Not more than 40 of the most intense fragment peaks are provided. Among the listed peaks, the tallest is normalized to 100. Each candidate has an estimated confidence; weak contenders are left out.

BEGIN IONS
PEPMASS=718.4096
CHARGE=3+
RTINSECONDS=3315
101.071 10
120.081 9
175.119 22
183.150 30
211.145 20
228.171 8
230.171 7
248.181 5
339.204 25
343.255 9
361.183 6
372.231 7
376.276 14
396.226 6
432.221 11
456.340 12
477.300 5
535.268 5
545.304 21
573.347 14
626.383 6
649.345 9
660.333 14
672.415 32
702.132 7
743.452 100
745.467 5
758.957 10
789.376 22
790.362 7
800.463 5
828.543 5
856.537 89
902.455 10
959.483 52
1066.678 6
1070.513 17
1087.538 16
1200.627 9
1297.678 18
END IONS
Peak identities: imm(Q) = 101.071 | y1 = 175.119 | int. LP-CO = 183.150 | int. LP = 211.145 | intact tag = 230.171 | int. PLQ = 339.204 | b1 = 343.255 | y3 = 361.183 | int. PLQG = 396.226 | y4 = 432.221 | y10-H2O++ = 535.268 | y5 = 545.304 | b3 = 573.347 | y12++ = 649.345 | y6 = 660.333 | b4 = 672.415 | b5 = 743.452 | y7 = 789.376 | a6 = 828.543 | b6 = 856.537 | y8 = 902.455 | y9 = 959.483 | b8 = 1066.678 | y10-NH3 = 1070.513 | y10 = 1087.538 | y11 = 1200.627 | y12 = 1297.678
Leading candidate: (+229.16)-LETVALPLQGLEDLAADR, 0.99
Modified residues: a TMT 6/10/11-plex tag on the N-terminus
Chemical formula: C92[13C]4H162N23[15N]O31
Mass error: +5.9 ppm
Intensity explained: 86%
Bond coverage: 15 of 17
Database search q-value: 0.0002
Neutral mass: 2152.207 Da
Residues whose order the peaks leave open: E2-T3, A16-D17

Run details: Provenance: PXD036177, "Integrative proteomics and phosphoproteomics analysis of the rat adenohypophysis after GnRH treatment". Sample from Rattus norvegicus. Experimental condition: material: adenohypophysis; multiplexed conditions: negative control and GnRH (gonadorelin) treated. Digestion of the proteins employed trypsin. MS/MS on Q Exactive HF, fragmentation by HCD.